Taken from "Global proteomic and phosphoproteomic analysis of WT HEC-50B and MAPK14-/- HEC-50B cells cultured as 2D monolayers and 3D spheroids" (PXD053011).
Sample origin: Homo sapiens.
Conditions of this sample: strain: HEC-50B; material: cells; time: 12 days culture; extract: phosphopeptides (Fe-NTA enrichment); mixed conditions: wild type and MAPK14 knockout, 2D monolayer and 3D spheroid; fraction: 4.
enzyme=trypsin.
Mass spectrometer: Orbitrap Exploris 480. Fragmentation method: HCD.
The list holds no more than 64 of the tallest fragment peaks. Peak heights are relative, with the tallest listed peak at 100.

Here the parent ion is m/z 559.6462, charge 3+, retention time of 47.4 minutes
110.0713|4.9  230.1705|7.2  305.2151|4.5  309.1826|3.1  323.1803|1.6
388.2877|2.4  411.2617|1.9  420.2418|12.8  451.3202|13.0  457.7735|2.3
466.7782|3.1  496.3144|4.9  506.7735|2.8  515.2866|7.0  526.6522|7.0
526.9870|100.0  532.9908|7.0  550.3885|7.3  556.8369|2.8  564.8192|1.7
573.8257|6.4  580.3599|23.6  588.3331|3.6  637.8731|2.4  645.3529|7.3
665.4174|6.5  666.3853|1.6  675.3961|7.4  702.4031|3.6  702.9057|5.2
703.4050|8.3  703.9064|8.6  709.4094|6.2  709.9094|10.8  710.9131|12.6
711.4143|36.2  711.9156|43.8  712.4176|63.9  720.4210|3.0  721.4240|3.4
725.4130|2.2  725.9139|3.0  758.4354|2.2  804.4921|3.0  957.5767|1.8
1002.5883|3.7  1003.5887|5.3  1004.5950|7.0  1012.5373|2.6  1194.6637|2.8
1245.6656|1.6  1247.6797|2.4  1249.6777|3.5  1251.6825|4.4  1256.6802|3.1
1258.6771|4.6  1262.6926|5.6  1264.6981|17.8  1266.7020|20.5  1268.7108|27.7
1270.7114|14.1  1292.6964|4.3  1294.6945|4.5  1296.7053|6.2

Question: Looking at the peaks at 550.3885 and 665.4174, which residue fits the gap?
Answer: For a gap of 115.0289, the match is aspartate (D), with residue mass 115.0269.

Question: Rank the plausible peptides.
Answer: {"(tmtpro)-DVS(ph)GLRDVK(tmtpro)": "high, 99%"}

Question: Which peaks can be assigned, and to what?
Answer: 526.99: prec-H3PO4³⁺, 580.36: y8-H3PO4²⁺, 451.32: y1, 420.24: b1, 645.35: b4-H3PO4, 550.39: y2, 515.29: b7-H3PO4²⁺, 665.42: y3, 496.31: y6²⁺, 305.22: whole tag, 588.33: b3-H3PO4, 804.49: y4-NH3, 457.77: b6-H3PO4²⁺, 758.44: b5-H3PO4, 411.26: y4²⁺, 564.82: b8-H3PO4²⁺